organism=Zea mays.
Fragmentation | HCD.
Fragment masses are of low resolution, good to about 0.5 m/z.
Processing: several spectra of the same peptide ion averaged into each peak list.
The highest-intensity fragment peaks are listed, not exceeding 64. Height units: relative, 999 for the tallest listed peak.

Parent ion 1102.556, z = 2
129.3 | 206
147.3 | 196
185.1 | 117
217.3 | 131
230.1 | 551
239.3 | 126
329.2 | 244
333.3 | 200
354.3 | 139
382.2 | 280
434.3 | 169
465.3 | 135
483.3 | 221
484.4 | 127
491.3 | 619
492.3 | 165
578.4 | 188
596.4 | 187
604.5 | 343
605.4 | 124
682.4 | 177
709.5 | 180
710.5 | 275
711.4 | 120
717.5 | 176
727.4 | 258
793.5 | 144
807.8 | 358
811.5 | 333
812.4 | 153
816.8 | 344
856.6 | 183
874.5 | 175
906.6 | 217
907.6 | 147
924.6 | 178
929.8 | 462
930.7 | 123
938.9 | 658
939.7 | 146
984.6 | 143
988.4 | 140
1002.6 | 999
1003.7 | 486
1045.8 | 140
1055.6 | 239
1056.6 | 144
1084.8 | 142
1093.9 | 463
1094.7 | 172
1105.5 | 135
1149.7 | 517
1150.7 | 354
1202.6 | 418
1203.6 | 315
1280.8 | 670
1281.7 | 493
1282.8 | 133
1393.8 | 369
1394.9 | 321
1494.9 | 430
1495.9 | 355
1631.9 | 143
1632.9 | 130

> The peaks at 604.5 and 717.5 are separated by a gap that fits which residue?
Delta = 113.0; match: leucine or isoleucine (L/I) (residue mass 113.1).

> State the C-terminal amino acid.
K, lysine.

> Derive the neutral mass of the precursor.
Using (m/z − 1.00728) × 2, the mass is 2203.097 Da.

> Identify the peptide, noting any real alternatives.
DNVPFHTIMFPSTLLGTGEK
Match confidence: high, 99%

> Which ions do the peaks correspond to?
- 147.3: y1
- 230.1: b2
- 329.2: b3
- 333.3: y3
- 434.3: y4
- 491.3: y5
- 492.3: y5 13C
- 604.5: y6
- 605.4: y6 13C
- 682.4: a6
- 710.5: b6
- 711.4: b6 13C
- 717.5: y7
- 793.5: b7-H2O
- 811.5: b7
- 812.4: b7 13C
- 816.8: y15^2
- 906.6: b8-H2O
- 924.6: b8
- 938.9: y17^2
- 984.6: y10-H2O
- 988.4: y18^2
- 1002.6: y10
- 1003.7: y10 13C
- 1055.6: b9
- 1056.6: b9 13C
- 1093.9: precursor-H2O^2
- 1149.7: y11
- 1150.7: y11 13C
- 1202.6: b10
- 1203.6: b10 13C
- 1280.8: y12
- 1281.7: y12 13C
- 1393.8: y13
- 1394.9: y13 13C
- 1494.9: y14
- 1495.9: y14 13C
- 1631.9: y15
- 1632.9: y15 13C

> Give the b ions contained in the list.
b2, b3, b6, b7, b8, b9 and b10.

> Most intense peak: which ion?
m/z 1002.6 is y10: the last 10 residues (PSTLLGTGEK), charge 1+.